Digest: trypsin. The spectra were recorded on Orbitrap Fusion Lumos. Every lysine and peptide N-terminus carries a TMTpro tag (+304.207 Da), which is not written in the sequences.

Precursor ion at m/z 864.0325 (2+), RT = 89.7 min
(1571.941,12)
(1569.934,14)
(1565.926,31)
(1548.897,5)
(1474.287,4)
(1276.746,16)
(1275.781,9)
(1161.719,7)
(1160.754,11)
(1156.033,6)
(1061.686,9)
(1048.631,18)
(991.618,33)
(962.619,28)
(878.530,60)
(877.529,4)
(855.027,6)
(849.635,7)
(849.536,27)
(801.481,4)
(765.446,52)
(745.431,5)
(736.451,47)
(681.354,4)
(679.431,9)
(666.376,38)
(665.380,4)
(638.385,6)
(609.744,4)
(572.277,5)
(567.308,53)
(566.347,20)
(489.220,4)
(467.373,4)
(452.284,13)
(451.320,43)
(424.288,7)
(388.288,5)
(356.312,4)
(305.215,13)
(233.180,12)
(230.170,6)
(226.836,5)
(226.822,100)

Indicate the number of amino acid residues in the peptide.
Peptide length = 10 residues.

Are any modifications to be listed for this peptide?
None to report.

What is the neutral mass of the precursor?
In daltons, 1726.050, from (m/z − 1.00728) × 2.

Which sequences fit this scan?
#1 FDVVLLGIDK 99%

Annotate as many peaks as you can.
878.530 = b5, 567.308 = b2, 765.446 = b4, 736.451 = y4, 451.320 = y1, 666.376 = b3, 991.618 = b6, 962.619 = y6, 849.536 = y5, 566.347 = y2, 1048.631 = b7, 1276.746 = b9, 305.215 = intact tag, 452.284 = b1, 1160.754 = y8, 1061.686 = y7, 1275.781 = y9, 679.431 = y3, 424.288 = a1, 1161.719 = b8, 855.027 = prec-H2O++